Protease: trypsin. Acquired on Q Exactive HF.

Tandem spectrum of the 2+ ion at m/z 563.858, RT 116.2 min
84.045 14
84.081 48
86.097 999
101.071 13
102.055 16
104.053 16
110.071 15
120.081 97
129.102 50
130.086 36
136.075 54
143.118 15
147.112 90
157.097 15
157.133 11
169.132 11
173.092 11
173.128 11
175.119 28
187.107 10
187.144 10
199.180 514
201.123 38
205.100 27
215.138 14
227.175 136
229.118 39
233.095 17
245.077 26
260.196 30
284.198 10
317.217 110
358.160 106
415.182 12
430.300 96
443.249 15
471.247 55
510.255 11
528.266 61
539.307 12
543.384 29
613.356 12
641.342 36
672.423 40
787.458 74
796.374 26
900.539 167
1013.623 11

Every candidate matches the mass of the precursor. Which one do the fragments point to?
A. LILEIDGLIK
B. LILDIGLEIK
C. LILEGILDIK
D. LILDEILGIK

D, i.e. LILDEILGIK. Match counts for b and y ions: 7 for A, 7 for B, 6 for C and 10 for D.

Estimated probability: 99%
Fragment ions:
ion	m/z
imm(E-H2O)	84.05
imm(K-NH3)	84.08
imm(L/I)	86.10
imm(E)	102.06
y1-H2O	129.10
y1-NH3	130.09
y1	147.11
a2	199.18
internal LD-CO	201.12
b2	227.18
internal LD	229.12
internal DE	245.08
y2	260.20
internal ILG	284.20
y3	317.22
internal LDE	358.16
y4	430.30
internal ILDE	471.25
y5	543.38
y6	672.42
y7	787.46
y8	900.54
y9	1013.62